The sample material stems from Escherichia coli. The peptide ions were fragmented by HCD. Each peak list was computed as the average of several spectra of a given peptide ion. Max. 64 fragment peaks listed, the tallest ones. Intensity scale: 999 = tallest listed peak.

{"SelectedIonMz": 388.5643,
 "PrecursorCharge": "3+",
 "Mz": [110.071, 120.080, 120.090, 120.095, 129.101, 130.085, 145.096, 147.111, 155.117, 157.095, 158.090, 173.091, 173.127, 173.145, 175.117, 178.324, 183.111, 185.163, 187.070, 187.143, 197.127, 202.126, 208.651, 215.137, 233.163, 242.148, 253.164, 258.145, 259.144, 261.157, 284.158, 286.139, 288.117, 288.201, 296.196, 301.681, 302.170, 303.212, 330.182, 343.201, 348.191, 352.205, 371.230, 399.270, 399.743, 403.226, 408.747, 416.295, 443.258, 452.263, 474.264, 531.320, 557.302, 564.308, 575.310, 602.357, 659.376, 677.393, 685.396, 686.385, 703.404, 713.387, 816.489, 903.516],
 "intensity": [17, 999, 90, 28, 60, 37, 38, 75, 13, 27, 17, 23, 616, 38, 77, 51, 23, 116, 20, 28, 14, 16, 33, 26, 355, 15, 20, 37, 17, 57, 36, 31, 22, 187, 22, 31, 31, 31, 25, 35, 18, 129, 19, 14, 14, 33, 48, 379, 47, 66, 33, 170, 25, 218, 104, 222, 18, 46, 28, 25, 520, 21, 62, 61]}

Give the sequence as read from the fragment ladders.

The precursor at m/z 388.5643, charge 3+, has a neutral mass of 1162.671 Da.

y series, C-terminal residue first, counted from water plus a proton (19.018):
y1 147.111: +128.093 = K
y2 303.212: +156.101 = R
y3 416.295: +113.083 = L/I
y4 531.320: +115.025 = D
y5 602.357: +71.037 = A
y6 703.404: +101.047 = T
y7 816.489: +113.085 = L/I
y8 903.516: +87.027 = S
End of the y ladder to MH+: 260.16 = a gap that may be F + L/I (this step gives no order)

b series, read from the N-terminus, beginning at a proton (1.007):
b2 261.157: +260.150 = a gap that may be F + L/I (this step gives no order)
b3 348.191: +87.034 = S

From these steps alone: {260.150}SLTADLRK. Mass does not tell L from I, so L stands for either.

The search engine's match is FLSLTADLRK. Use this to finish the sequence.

260.150: FL, 260.152 by calculation
Its calculated mass is 1162.671 Da, and the precursor gives 1162.671.

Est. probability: 0.99
Explained peaks:
ion	m/z
imm. F	120.080
y1-H2O	129.101
y1-NH3	130.085
TA-CO internal	145.096
y1	147.111
TA internal	173.091
AD internal	187.070
LT-CO internal	187.143
LT-H2O internal	197.127
y3++	208.651
LT internal	215.137
a2	233.163
b2	261.157
SLT-H2O internal	284.158
TAD internal	288.117
y5++	301.681
SLT internal	302.170
y2	303.212
b3-H2O	330.182
y6-H2O++	343.201
b3	348.191
y6++	352.205
y3-NH3	399.270
y7-H2O++	399.743
y7++	408.747
y3	416.295
b4-H2O	443.258
y8++	452.263
y4	531.320
y5	602.357
y6-H2O	685.396
y6	703.404
y7	816.489
y8	903.516